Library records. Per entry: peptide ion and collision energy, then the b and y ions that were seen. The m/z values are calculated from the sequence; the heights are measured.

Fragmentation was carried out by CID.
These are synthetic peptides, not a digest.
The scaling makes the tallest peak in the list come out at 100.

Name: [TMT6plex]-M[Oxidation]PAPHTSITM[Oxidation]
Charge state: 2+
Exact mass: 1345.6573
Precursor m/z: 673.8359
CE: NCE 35
n;Product m/z;RA (%);label
1;642.348;100;b4
2;591.313;15;b9 2+
3;484.247;6;b7 2+
4;540.789;6;b8 2+
5;545.295;5;b3
6;779.407;4;b5
7;1080.571;4;b8
8;267.101;3;y2
9;440.731;3;b6 2+
10;802.376;3;y7
11;880.455;3;b6
12;377.206;2;b1
13;390.207;2;b5 2+
14;568.265;2;y5
15;970.466;2;y9
16;467.217;1;y4
17;967.487;1;b7
//

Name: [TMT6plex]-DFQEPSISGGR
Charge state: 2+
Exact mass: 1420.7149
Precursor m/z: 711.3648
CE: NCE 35
n;Product m/z;RA (%);label
1;673.363;100;y7
2;749.367;83;b4
3;1077.532;34;y10
4;620.324;31;b3
5;345.197;26;b1
6;492.266;12;b2
7;802.405;12;y8
8;930.464;12;y9
9;1046.536;12;b7
10;933.452;11;b6
11;376.194;7;y4
12;1247.611;6;b10
13;1133.568;5;b8
14;576.310;3;y6
15;289.162;2;y3
16;489.278;2;y5
17;846.419;2;b5
18;1190.589;2;b9
//

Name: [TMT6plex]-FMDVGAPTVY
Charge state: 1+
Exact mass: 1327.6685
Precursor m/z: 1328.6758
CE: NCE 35
n;Product m/z;RA (%);label
1;850.433;100;b6
2;623.306;50;b3
3;1147.602;47;b9
4;779.396;41;b5
5;722.374;23;b4
6;1048.533;18;b8
7;508.279;5;b2
8;947.486;3;b7
9;377.239;1;b1
10;479.250;1;y4
11;821.404;1;y8
//

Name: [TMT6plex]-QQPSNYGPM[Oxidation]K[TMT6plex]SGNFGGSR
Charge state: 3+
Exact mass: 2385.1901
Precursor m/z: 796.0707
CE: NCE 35
n;Product m/z;RA (%);label
1;950.962;100;y16 2+
2;486.287;84;b2
3;947.478;56;b6
4;1004.500;56;b7
5;781.359;52;y8
6;358.229;44;b1
7;1014.992;44;y17 2+
8;1106.547;44;b17 2+
9;720.367;40;y12 2+
10;784.415;40;b5
11;1006.009;32;b14 2+
12;694.327;28;y7
13;932.475;28;b13 2+
14;691.856;24;y11 2+
15;523.262;20;y5
16;376.194;12;y4
17;569.812;12;y9 2+
18;637.305;12;y6
19;846.943;12;b11 2+
20;875.453;12;b12 2+
21;902.436;12;y15 2+
22;1034.520;12;b15 2+
23;670.372;8;b4
24;858.920;8;y14 2+
25;1138.617;8;y9
26;583.340;4;b3
27;643.330;4;y10 2+
28;1063.031;4;b16 2+
29;1382.705;4;y11
30;1439.726;4;y12
//

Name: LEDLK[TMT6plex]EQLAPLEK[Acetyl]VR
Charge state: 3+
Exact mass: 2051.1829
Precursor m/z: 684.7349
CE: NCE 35
n;Product m/z;RA (%);label
1;783.472;100;y6
2;635.366;81;b9 2+
3;599.848;45;b8 2+
4;854.509;41;y7
5;392.240;25;y6 2+
6;543.306;19;b7 2+
7;967.594;16;y8
8;939.543;10;b14 2+
9;573.336;9;y4
10;905.535;9;y13 2+
11;612.851;7;y10 2+
12;427.758;5;y7 2+
13;791.480;5;y11 2+
14;1269.725;5;b9
15;358.161;4;b3
16;444.293;4;y3
17;471.245;4;b4
18;479.276;4;b6 2+
19;740.435;4;b11 2+
20;828.503;4;b5
21;957.545;4;b6
22;414.755;3;b5 2+
23;548.330;3;y9 2+
24;804.956;3;b12 2+
25;890.009;3;b13 2+
26;243.134;2;b2
27;484.300;2;y8 2+
28;848.022;2;y12 2+
29;970.057;2;y14 2+
30;1095.652;2;y9
31;1198.688;2;b8
32;1224.695;2;y10
33;274.187;1;y2
34;1085.604;1;b7
//